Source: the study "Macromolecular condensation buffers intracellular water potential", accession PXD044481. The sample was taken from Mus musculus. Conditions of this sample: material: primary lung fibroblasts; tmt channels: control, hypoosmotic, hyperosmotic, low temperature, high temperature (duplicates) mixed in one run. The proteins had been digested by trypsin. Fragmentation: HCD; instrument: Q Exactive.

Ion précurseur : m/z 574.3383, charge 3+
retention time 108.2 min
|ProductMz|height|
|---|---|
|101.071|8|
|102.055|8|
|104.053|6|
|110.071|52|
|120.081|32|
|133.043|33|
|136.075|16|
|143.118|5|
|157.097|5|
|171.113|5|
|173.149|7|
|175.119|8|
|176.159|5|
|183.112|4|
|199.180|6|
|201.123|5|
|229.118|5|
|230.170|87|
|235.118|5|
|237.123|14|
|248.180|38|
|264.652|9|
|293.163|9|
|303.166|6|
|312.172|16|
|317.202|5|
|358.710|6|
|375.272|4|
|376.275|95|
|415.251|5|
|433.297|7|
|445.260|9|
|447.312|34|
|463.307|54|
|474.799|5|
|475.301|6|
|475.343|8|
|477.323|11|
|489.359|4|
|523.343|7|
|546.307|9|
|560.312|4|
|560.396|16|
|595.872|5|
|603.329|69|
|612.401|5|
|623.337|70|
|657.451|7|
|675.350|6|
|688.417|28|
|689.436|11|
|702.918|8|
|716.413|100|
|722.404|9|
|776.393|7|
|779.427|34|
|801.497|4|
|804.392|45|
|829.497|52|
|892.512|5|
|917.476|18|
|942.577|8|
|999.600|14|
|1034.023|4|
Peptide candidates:
* (tmt)-SQTGILLGVC(cam)SK(tmt) 99%
Mods: a TMT 6/10/11-plex tag on the N-terminus, carbamidomethylation on C10 and a TMT 6/10/11-plex tag on K12 | Mass error: -1.6 ppm | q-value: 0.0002 | Protein: Tyrosine-protein phosphatase non-receptor type 13 (Ptpn13, Q64512) | Precursor neutral mass: 1719.993 Da | Order not shown by the fragments: none
Ions assigned: imm. Q = 101.071, imm. C(cam) = 133.043, int. GI-CO = 143.118, int. GV = 157.097, int. GI = 171.113, intact tag = 230.170, y3-H2O^2+ = 303.166, y3^2+ = 312.172, b1 = 317.202, y1 = 376.275, b2 = 445.260, y2 = 463.307, b3 = 546.307, b4 = 603.329, y3 = 623.337, a5 = 688.417, b5 = 716.413, y4 = 722.404, y5 = 779.427, a6 = 801.497, b6 = 829.497, y6 = 892.512, b7 = 942.577, b8 = 999.600